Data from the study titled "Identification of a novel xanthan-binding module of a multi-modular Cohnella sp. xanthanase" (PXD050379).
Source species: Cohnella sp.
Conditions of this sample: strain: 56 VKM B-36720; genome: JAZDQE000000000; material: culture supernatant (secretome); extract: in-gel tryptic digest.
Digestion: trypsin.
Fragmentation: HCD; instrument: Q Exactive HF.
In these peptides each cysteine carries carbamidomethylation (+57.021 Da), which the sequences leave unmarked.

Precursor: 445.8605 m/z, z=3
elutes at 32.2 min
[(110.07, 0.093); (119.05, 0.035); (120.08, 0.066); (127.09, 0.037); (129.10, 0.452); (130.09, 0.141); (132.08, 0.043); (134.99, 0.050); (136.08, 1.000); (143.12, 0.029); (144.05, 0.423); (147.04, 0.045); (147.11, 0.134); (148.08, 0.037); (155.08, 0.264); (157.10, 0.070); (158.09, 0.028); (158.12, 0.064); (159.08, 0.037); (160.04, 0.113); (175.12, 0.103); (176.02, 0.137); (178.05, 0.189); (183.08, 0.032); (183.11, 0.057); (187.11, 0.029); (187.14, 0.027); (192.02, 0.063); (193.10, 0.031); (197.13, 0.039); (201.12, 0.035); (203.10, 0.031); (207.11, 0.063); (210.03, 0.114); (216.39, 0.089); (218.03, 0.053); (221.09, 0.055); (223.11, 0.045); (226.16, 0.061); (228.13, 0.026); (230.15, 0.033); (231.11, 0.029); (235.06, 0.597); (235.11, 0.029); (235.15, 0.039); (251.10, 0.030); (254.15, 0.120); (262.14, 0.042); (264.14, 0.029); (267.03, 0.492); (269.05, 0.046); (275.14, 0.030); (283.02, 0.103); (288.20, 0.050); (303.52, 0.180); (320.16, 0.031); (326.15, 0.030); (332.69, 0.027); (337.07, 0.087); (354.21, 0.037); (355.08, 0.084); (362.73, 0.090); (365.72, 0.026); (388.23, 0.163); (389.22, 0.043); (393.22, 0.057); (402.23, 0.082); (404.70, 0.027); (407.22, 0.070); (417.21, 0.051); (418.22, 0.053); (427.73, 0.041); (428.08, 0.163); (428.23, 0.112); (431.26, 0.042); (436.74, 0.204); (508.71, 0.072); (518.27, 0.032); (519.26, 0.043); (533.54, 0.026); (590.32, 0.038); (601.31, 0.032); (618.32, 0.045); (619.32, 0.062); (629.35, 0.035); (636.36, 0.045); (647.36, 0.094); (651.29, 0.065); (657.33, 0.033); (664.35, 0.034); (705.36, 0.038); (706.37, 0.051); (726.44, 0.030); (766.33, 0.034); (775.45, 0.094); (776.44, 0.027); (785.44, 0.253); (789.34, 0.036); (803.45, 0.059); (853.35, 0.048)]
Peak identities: 110.07: imm. H, 129.10: y(1)-H2O+, 130.09: y(1)-NH3+, 136.08: imm. Y, 147.11: y(1)+, 193.10: a(2)+, 221.09: b(2)+, 320.16: b(3)+, 326.15: y(5)++, 508.71: y(8)++, 651.29: y(5)+, 766.33: y(6)+, 853.35: y(7)+
Candidate: YGVYSDYGM(+15.99)HK
Match probability: 98%
PTMs: oxidation on M9 | Calculated monoisotopic mass: 1334.5601 Da | Intensity explained: 24% | Backbone bonds with an ion: 6 of 10 | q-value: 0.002 | Protein: Chaperone protein HtpG (htpG, A0ABT6TJ15) | Measured neutral mass: 1334.560 Da